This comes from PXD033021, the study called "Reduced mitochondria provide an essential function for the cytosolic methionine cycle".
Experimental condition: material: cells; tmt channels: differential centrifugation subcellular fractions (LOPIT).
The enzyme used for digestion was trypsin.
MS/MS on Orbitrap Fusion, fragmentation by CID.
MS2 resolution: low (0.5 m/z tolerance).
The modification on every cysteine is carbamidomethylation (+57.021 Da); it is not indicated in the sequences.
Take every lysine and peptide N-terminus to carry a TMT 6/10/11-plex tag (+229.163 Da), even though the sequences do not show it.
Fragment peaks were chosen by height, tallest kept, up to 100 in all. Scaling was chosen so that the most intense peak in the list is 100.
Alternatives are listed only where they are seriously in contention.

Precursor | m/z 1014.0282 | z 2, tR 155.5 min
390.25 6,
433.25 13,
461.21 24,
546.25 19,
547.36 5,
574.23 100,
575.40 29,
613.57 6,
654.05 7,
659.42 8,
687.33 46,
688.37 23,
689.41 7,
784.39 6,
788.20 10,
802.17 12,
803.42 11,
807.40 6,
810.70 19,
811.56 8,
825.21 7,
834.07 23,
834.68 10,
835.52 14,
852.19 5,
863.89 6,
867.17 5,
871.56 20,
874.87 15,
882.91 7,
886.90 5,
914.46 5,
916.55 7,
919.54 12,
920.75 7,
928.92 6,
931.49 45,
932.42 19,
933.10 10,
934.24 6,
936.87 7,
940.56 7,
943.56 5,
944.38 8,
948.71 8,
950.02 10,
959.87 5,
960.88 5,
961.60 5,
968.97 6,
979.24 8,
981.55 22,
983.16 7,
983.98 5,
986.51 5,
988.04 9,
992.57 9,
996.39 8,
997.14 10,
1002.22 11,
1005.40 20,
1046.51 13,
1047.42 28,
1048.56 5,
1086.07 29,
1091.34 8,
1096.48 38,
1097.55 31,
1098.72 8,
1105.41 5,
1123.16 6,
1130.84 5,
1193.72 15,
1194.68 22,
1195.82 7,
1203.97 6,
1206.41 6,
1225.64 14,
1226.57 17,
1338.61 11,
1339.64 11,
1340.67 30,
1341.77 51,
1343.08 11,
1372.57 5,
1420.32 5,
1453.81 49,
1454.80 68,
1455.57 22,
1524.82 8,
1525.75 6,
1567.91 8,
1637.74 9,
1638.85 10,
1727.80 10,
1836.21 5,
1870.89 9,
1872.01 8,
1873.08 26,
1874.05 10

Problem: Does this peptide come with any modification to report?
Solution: No modification to report.

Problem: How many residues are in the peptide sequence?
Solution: Peptide length = 16 residues.

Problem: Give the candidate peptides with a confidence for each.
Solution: ACIIFFDEIDAIGGTR (prob. 0.99)

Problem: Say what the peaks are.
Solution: y4 at 390.25 | a2 at 433.25 | b2 at 461.21 | a3 at 546.25 | y6 or b3 at 574.23 | a4 at 659.42 | b4 at 687.33 | b4 isotope at 688.37 | y8-H2O at 784.39 | b5 at 834.68 | y15²⁺ at 863.89 | y9-NH3 at 914.46 | y9 at 931.49 | y9 isotope at 932.42 | b6 at 981.55 | y10 at 1046.51 | b7 at 1096.48 | b7 isotope at 1097.55 | y11 at 1193.72 | b8 at 1225.64 | b9 at 1338.61 | b9 isotope at 1339.64 | y12 at 1340.67 | y13 at 1453.81 | b11 at 1524.82 | b11 isotope at 1525.75 | b12 at 1637.74 | b12 isotope at 1638.85

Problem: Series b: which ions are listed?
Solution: b2, b4, b5, b6, b7, b8, b9, b11 and b12.

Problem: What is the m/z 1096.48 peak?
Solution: At m/z 1096.48 the ion is b7, which denotes the first 7 residues (ACIIFFD), charge 1+.

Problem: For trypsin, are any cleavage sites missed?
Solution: The peptide contains none.

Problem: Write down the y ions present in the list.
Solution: y4, y9, y10, y11, y12, y13 and y15.